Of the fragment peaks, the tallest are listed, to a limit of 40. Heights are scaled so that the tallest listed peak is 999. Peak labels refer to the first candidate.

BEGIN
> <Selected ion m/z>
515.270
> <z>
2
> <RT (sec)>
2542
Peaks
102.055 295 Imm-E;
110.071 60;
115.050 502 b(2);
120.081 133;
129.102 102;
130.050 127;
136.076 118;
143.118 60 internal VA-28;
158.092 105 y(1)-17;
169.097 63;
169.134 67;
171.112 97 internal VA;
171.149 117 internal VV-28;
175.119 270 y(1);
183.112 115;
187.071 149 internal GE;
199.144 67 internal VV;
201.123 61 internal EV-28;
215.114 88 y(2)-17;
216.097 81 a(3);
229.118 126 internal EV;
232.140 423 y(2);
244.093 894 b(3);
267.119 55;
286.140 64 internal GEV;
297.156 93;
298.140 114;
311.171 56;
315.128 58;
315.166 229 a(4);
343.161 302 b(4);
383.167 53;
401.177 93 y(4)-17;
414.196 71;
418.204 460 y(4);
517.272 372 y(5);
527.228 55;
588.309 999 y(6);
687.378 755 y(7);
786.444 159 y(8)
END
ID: GGEVVAVGEGR
Confidence: very high, 99%
Modifications: none; Formula: C42H72N14O16; Bonds covered: 8 of 10; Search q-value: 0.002; Source protein: 20 kDa chaperonin, chloroplastic (CPN20, O65282); Species: Arabidopsis thaliana; Precursor neutral mass: 1028.525 Da; Cleavage: one end was not made by the enzyme; Residues whose order the peaks leave open: G8-E9

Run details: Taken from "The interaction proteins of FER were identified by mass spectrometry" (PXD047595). Species: Arabidopsis thaliana. The digestion used trypsin. Acquired on Q Exactive Plus with HCD.